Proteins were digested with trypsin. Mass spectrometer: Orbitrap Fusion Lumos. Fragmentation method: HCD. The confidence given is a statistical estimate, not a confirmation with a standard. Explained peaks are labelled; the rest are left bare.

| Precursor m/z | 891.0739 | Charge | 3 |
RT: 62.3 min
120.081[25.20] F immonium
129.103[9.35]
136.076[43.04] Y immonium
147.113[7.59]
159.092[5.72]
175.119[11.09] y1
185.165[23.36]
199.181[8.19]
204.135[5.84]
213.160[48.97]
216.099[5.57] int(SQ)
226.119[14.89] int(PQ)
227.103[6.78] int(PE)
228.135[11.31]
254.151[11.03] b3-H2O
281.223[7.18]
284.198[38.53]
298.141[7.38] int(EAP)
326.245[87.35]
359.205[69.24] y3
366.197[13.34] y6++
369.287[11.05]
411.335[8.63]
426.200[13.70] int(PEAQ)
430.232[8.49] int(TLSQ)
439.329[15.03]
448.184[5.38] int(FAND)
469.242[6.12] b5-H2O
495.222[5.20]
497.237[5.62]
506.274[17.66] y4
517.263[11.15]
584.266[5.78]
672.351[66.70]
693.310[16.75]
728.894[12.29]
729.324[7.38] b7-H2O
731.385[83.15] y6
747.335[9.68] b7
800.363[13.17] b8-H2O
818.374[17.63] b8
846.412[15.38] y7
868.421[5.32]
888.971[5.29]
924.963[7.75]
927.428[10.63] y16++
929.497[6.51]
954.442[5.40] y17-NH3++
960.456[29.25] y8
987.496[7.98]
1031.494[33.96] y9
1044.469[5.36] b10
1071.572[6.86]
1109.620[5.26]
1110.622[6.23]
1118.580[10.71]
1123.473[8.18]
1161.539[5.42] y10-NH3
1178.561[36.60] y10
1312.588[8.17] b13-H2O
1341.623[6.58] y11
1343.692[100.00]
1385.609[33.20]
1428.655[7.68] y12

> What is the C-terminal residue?
R (arginine).

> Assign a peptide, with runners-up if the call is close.
GTLSQMEAPEAQSYFANDPQFPSR
Match probability: 0.99

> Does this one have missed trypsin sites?
None present.

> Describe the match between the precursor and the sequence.
Theoretical m/z = 891.0746, thus error = -0.8 ppm.

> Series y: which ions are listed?
y1, y3, y4, y6, y7, y8, y9, y10, y11, y12 and y16.